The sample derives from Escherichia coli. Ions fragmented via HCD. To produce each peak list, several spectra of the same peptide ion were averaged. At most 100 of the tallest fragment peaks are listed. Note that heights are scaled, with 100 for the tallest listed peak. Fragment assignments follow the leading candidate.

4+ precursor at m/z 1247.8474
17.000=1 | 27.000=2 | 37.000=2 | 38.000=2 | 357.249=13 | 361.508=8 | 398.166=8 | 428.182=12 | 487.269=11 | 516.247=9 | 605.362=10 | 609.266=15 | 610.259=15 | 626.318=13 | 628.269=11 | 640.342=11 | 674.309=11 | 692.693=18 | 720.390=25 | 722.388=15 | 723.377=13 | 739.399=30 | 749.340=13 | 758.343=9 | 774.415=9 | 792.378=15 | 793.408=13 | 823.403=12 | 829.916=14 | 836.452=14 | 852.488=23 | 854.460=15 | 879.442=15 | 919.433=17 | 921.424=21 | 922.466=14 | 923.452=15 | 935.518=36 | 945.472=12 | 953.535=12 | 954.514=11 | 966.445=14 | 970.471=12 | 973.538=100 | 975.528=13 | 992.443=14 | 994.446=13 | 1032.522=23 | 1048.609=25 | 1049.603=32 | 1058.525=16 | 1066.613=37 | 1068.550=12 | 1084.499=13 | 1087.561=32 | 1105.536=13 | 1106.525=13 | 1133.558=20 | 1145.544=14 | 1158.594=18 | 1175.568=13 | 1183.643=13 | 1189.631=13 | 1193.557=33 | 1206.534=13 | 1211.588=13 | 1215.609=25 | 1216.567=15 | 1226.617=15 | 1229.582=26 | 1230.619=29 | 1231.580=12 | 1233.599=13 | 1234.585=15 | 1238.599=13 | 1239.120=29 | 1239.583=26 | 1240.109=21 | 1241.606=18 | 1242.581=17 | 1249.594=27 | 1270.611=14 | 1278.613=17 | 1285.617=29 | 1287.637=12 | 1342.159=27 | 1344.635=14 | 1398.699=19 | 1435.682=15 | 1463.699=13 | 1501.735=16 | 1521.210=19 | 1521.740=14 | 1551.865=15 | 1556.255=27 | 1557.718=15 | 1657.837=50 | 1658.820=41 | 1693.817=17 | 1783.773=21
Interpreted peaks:
357.249,y(3)
605.362,y(5)
720.390,y(6)
973.538,y(9)
487.269,y(9) 2+
1087.561,y(10)
1158.594,y(11)
1287.637,y(12)
1783.773,y(16)
640.342,b(6)
739.399,b(7)
852.488,b(8)
953.535,b(9)
1066.613,b(10)
1270.611,y(12)-NH3
722.388,b(7)-NH3
935.518,b(9)-H2O
1048.609,b(10)-H2O
1049.603,b(10)-NH3
398.166,internal PEGN
428.182,internal GQNQ
Candidates: {"LVGQNQVITIPEGNTQPLEYFAAEYQMGLSN(deam)M(ox)M(ox)EANPGVDTFLPK": 0.70, "LVGQNQVITIPEGN(deam)TQPLEYFAAEYQMGLSNM(ox)M(ox)EANPGVDTFLPK": 0.20}
Same sequence; the site is what is uncertain.
Organism: Escherichia coli